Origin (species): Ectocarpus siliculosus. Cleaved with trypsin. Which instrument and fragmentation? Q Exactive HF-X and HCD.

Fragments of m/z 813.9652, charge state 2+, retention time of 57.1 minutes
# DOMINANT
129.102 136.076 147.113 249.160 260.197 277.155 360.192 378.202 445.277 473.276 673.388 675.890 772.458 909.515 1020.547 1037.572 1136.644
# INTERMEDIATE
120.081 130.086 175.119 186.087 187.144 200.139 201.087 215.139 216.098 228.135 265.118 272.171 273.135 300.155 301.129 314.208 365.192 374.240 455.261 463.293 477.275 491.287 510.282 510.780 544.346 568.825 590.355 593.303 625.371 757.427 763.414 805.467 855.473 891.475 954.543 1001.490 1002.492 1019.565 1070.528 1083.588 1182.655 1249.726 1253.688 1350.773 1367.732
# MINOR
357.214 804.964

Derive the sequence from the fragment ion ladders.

At charge 2+, a precursor m/z of 813.9652 gives a neutral mass of 1625.916 Da.

y series | from C-terminus | start H2O + H+ (19.018):
y1 147.113: +128.095 = K
y2 260.197: +113.084 = L/I
y3 374.240: +114.043 = N
y4 445.277: +71.037 = A
y5 544.346: +99.069 = V
y6 673.388: +129.042 = E
y7 772.458: +99.070 = V
y8 909.515: +137.057 = H
y9 1037.572: +128.057 = Q
y10 1136.644: +99.072 = V
y11 1249.726: +113.082 = L/I
y12 1350.773: +101.047 = T
Step from the last y ion to MH+: 276.15 = a gap that could be L/I + Y

Stepping through the b ions from the N-terminus, beginning from a proton (1.007):
b2 277.155: +276.148 = a gap that could be L/I + Y
b3 378.202: +101.047 = T
b4 491.287: +113.085 = L/I
b5 590.355: +99.068 = V
b7 855.473: +265.118 = a gap that could be H + Q
b8 954.543: +99.070 = V
b9 1083.588: +129.045 = E
b10 1182.655: +99.067 = V
b11 1253.688: +71.033 = A
b12 1367.732: +114.044 = N
From the final b ion to the full peptide (MH+, water subtracted): 241.18 = a gap that could be K + L/I

Partial sequence: (276.148 Da)TLVQHVEVANLK. Leu and Ile weigh the same, so both are written L.

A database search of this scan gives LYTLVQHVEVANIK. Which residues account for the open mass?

276.148 = LY (calculated 276.147)
Total: 1625.914 Da calculated, 1625.916 Da from the precursor.

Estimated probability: 99%
Peaks accounted for: 129.102 y1-H2O, 130.086 y1-NH3, 136.076 Imm-Y, 147.113 y1, 186.087 internal-AN, 187.144 internal-TL-CO, 200.139 internal-VQ-CO, 215.139 internal-TL, 228.135 internal-VQ, 249.160 a2, 260.197 y2, 265.118 internal-YT, 277.155 b2, 300.155 internal-EVA, 314.208 internal-TLV, 357.214 y3-NH3, 360.192 b3-H2O, 365.192 internal-VQH, 374.240 y3, 378.202 b3, 445.277 y4, 455.261 y8 2+, 463.293 a4, 473.276 b4-H2O, 491.287 b4, 510.282 y9-H2O 2+, 510.780 y9-NH3 2+, 544.346 y5, 568.825 y10 2+, 590.355 b5, 625.371 y11 2+, 673.388 y6, 675.890 y12 2+, 757.427 y13 2+, 772.458 y7, 804.964 p-H2O 2+, 805.467 p-H2O 2+ M+1, 855.473 b7, 909.515 y8, 954.543 b8, 1019.565 y9-H2O, 1020.547 y9-NH3, 1037.572 y9, 1083.588 b9, 1136.644 y10, 1182.655 b10, 1249.726 y11, 1253.688 b11, 1350.773 y12, 1367.732 b12